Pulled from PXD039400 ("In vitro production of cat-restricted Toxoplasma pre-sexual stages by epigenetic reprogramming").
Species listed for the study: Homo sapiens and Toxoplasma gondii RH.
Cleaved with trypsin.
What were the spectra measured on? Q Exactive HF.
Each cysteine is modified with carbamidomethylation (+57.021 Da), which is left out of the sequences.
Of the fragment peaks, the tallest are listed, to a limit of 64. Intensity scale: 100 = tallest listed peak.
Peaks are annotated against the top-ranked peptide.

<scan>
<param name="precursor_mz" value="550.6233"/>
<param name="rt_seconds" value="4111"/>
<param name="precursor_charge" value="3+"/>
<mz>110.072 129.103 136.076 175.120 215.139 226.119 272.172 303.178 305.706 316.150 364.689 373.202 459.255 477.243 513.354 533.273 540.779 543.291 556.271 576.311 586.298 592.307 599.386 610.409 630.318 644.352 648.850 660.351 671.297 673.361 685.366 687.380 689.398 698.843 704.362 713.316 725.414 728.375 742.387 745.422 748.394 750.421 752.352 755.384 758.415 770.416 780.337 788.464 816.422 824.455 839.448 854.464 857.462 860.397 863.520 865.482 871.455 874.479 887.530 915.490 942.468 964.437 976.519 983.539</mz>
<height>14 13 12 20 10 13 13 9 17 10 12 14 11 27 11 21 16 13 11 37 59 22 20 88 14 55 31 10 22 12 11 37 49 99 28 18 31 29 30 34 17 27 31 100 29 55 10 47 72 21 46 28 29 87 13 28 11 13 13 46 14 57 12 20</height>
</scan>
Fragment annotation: 610.409 is y5; 648.850 is y11^2; 704.362 is y12-NH3^2; 854.464 is y7; 592.307 is y10^2; 175.120 is y1; 305.706 is y5^2; 226.119 is b3; 272.172 is y2; 513.354 is y4
Best match: GAPQLAEEEDPLKPR (90%)
Monoisotopic mass: 1648.8420 Da; Precursor error: +3.6 ppm; Backbone bonds with an ion: 8 of 14; Observed mass: 1648.848 Da; Order not fixed by the main ion series: G1-P3, A6-E8, E9-D10, L12-K13